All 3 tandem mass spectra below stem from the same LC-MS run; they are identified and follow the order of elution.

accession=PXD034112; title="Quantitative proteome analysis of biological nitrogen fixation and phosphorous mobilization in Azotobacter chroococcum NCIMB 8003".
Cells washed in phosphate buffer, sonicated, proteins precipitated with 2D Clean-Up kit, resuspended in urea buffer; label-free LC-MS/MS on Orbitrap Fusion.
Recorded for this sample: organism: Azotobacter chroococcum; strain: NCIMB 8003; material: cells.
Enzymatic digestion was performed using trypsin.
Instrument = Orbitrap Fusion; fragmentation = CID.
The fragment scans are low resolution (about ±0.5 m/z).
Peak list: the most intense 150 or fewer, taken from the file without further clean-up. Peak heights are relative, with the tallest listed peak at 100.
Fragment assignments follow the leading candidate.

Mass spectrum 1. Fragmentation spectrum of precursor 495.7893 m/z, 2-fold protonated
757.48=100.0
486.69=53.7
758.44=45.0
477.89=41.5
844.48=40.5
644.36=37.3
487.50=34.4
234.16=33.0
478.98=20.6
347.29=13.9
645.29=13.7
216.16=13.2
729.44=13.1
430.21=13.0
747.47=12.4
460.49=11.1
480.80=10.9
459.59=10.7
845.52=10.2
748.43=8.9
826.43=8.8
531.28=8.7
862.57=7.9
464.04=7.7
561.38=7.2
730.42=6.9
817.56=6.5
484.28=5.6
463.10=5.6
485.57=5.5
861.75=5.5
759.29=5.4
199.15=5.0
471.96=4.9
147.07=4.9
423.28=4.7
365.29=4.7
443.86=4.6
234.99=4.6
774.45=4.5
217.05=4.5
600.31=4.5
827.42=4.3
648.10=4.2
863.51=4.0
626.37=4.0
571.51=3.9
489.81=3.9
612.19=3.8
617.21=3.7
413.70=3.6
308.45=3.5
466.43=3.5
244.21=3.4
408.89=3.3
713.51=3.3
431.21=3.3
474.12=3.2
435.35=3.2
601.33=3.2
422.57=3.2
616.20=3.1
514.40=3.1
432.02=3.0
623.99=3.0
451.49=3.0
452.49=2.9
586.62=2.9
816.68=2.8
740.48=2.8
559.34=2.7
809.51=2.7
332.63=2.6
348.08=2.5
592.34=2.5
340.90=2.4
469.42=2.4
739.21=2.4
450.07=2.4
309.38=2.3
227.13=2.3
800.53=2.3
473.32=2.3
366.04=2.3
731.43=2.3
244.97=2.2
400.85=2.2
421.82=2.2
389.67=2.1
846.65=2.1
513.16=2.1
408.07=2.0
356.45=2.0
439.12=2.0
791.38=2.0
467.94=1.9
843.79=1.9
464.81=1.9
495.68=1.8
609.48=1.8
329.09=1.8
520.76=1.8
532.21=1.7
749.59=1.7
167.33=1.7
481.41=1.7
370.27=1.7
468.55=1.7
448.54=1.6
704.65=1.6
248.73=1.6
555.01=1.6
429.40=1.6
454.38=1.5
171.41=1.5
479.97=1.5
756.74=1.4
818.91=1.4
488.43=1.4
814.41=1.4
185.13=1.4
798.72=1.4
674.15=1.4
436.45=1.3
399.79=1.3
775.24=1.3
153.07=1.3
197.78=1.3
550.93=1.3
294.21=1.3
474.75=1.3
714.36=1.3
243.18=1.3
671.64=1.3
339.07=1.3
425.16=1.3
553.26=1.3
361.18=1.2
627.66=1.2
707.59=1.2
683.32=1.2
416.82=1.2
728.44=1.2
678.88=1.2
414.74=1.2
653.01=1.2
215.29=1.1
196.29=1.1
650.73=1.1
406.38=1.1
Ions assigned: {"147.07": "y(1) +K", "234.16": "y(2) +S", "347.29": "y(3) +L", "460.49": "y(4) +L", "561.38": "y(5) +T", "747.47": "y(7) +GE", "244.21": "b(2) +SR", "430.21": "b(4) +GE", "531.28": "b(5) +T", "644.36": "b(6) +L", "757.48": "b(7) +L", "844.48": "b(8) +S", "227.13": "b(2)-NH3", "626.37": "b(6)-H2O", "740.48": "b(7)-NH3", "826.43": "b(8)-H2O", "216.16": "a(2) or y(2)-H2O", "729.44": "y(7)-H2O or a(7)", "486.69": "p-H2O²⁺", "431.21": "b(4)+i", "532.21": "b(5)+i", "645.29": "b(6)+i", "758.44": "b(7)+i", "845.52": "b(8)+i"}
Rank 1: SRGETLLSK, 95%
Modifications: none | Formula: C41H75N13O15 | Bond coverage: 6 of 8

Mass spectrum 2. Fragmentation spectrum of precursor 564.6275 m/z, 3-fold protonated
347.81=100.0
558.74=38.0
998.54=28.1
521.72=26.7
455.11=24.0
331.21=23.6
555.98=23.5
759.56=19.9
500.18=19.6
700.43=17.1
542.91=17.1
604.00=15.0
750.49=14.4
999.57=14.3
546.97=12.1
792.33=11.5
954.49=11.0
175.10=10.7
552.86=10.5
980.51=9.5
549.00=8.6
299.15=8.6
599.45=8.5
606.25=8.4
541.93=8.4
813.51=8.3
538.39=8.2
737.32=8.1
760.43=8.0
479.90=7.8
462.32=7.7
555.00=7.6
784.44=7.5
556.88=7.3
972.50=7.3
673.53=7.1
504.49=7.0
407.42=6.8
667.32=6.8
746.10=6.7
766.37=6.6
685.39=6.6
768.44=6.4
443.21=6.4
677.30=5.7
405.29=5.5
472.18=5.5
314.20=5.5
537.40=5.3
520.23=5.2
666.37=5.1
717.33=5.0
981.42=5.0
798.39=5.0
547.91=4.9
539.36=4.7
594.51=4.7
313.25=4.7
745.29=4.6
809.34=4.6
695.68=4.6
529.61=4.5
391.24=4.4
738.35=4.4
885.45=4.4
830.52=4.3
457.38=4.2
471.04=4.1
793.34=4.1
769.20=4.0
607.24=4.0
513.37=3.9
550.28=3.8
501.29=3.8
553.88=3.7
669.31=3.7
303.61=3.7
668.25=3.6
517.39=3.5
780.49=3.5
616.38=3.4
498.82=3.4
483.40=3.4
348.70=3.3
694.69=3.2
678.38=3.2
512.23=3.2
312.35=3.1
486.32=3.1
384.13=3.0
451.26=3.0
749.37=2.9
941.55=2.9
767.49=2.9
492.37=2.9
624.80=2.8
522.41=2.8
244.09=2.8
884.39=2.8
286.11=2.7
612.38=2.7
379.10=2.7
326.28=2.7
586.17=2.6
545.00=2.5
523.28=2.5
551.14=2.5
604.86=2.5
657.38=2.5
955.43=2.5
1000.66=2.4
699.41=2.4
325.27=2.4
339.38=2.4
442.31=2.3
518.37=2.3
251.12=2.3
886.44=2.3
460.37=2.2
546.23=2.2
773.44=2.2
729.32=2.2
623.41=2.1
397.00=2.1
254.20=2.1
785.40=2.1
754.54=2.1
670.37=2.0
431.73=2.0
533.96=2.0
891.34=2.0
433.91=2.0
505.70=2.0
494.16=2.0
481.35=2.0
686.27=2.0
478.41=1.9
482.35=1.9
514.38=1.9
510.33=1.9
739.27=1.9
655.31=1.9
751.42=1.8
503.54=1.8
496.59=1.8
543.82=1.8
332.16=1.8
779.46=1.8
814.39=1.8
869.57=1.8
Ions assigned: {"175.10": "y(1) +R", "623.41": "y(4) +YRE", "347.81": "y(5)²⁺ +A", "809.34": "y(6) +D", "604.00": "y(10)²⁺", "521.72": "y(13)³⁺ +AER", "486.32": "b(4)", "685.39": "b(6) +AQ", "784.44": "b(7) +V", "998.54": "b(9) +VD", "500.18": "b(9)²⁺", "759.56": "b(13)²⁺", "606.25": "y(4)-NH3", "792.33": "y(6)-NH3", "980.51": "b(9)-H2O", "750.49": "b(13)-H2O²⁺", "455.11": "y(7)²⁺ or y(11)³⁺", "558.74": "p-H2O³⁺", "607.24": "y(4)-NH3+i", "686.27": "b(6)+i", "785.40": "b(7)+i", "793.34": "y(6)-NH3+i", "981.42": "b(9)-H2O+i", "999.57": "b(9)+i"}
Rank 1: EAERAQVVDAYRER, 98%
Modifications: none | Formula: C70H114N24O25 | Bond coverage: 8 of 13

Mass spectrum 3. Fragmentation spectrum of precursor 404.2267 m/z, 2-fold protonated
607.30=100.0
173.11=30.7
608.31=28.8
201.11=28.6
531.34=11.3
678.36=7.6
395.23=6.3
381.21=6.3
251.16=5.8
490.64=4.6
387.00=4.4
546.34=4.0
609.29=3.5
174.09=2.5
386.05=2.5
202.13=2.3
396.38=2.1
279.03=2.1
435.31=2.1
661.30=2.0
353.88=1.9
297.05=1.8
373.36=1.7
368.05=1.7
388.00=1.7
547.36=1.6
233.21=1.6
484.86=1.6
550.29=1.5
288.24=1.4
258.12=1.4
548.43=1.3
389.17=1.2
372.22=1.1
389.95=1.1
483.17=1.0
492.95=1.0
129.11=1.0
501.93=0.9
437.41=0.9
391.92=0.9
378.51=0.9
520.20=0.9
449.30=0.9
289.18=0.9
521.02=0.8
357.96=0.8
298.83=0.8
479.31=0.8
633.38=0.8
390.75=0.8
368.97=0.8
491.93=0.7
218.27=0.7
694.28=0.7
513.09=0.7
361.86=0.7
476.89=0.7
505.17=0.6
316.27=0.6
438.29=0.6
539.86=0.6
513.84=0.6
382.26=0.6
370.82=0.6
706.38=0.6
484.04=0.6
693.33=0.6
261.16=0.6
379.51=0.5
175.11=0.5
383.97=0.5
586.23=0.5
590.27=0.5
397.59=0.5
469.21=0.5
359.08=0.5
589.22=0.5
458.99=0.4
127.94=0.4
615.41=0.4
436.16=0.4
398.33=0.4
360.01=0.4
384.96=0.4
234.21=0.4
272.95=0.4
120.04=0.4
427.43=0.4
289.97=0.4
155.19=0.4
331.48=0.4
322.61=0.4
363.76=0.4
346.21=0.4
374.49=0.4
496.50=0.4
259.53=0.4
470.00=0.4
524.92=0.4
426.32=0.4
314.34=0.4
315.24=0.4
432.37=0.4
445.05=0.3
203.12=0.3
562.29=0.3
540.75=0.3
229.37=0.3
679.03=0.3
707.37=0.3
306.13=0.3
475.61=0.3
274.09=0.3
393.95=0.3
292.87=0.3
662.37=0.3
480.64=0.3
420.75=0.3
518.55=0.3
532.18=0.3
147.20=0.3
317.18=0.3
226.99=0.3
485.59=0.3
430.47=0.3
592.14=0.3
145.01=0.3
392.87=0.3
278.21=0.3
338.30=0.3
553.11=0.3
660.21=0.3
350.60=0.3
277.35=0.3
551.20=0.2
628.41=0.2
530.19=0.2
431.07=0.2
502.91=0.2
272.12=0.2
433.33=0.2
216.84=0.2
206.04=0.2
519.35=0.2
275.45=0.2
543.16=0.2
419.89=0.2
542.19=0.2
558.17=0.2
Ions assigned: {"435.31": "y(3) +FIR", "607.30": "y(5) +GD", "201.11": "b(2) +TV", "173.11": "a(2)", "395.23": "p-H2O²⁺", "436.16": "y(3)+i", "608.31": "y(5)+i"}
Rank 1: TVGDFIR, 85%
Modifications: none | Formula: C36H58N10O11 | Bond coverage: 2 of 6